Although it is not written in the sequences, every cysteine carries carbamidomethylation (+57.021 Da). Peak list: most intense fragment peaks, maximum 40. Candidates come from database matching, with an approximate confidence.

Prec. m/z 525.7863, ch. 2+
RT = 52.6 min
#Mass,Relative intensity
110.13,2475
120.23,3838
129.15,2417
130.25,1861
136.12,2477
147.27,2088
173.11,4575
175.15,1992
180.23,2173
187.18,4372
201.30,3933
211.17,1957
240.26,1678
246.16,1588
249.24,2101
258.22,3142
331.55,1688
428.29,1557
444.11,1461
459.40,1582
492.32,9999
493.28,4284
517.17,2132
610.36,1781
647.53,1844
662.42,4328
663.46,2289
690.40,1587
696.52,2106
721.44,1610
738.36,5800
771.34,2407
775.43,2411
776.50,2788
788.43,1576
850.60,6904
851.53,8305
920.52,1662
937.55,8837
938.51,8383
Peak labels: 120.23 is Imm-F; 129.15 is y1-H2O; 147.27 is y1; 173.11 is a2; 201.30 is b2; 240.26 is b3-H2O; 258.22 is b3; 428.29 is b5-H2O; 492.32 is y4; 493.28 is y4+i; 517.17 is parent-H2O(2+); 662.42 is y6; 663.46 is y6+i; 775.43 is y7-H2O; 776.50 is y7-NH3; 850.60 is y8; 920.52 is y9-NH3; 937.55 is y9
Peptide call: LSGMGLPTFK
Estimated confidence: very strong
PTMs: none
Calculated monoisotopic mass: 1049.5580 Da
Error: +0.1 ppm
Explained intensity: 53%
Bond coverage: 6 of 9
Protein match: Alkyldihydroxyacetonephosphate synthase, peroxisomal (AGPS, O00116)
Residues: 120-129
Taxon: Homo sapiens
Residues whose order the peaks leave open: G5-L6, P7-F9

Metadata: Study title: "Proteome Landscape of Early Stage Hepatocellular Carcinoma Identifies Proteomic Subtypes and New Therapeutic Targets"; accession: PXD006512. The biological source of the sample is Homo sapiens. The peptides result from digestion with trypsin. Measured on Orbitrap Fusion (HCD). MS2 resolution: low (0.5 m/z tolerance).